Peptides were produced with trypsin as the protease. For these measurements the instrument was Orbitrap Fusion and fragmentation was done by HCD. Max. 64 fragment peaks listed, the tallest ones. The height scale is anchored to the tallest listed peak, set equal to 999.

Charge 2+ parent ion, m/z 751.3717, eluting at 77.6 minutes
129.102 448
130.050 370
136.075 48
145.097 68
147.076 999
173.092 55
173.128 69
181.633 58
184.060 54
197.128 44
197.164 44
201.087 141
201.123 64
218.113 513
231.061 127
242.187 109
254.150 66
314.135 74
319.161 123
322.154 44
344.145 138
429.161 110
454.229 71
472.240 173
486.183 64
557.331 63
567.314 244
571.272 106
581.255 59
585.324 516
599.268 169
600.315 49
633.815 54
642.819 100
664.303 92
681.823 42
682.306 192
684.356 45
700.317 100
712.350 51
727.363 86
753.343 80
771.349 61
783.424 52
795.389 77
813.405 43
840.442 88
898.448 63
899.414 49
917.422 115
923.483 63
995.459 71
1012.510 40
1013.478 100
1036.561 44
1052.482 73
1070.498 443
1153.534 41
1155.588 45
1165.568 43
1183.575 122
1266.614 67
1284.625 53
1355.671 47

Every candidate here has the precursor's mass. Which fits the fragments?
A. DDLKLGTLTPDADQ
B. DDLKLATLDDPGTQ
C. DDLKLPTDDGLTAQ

Candidate C. The number of matched b and y ions is 7 for A, 7 for B and 16 for C.

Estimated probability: 99%
Explained peaks:
m/z 147.076: y(1) +Q
m/z 218.113: y(2) +A
m/z 319.161: y(3) +T
m/z 917.422: y(9)
m/z 231.061: b(2) +DD
m/z 344.145: b(3) +L
m/z 472.240: b(4) +K
m/z 585.324: b(5) +L
m/z 783.424: b(7) +PT
m/z 898.448: b(8) +D
m/z 1013.478: b(9) +D
m/z 1070.498: b(10) +G
m/z 1183.575: b(11) +L
m/z 1284.625: b(12) +T
m/z 642.819: b(12)²⁺
m/z 1355.671: b(13) +A
m/z 130.050: y(1)-NH3
m/z 201.087: y(2)-NH3
m/z 899.414: y(9)-H2O
m/z 454.229: b(4)-H2O
m/z 567.314: b(5)-H2O
m/z 995.459: b(9)-H2O
m/z 1052.482: b(10)-H2O
m/z 1165.568: b(11)-H2O
m/z 1266.614: b(12)-H2O
m/z 633.815: b(12)-H2O²⁺
m/z 557.331: a(5)
m/z 1155.588: a(11)
m/z 145.097: int TA-CO
m/z 173.092: int TA
m/z 242.187: int LK
m/z 314.135: int PTD
m/z 429.161: int PTDD
m/z 486.183: int PTDDG
m/z 599.268: int PTDDGL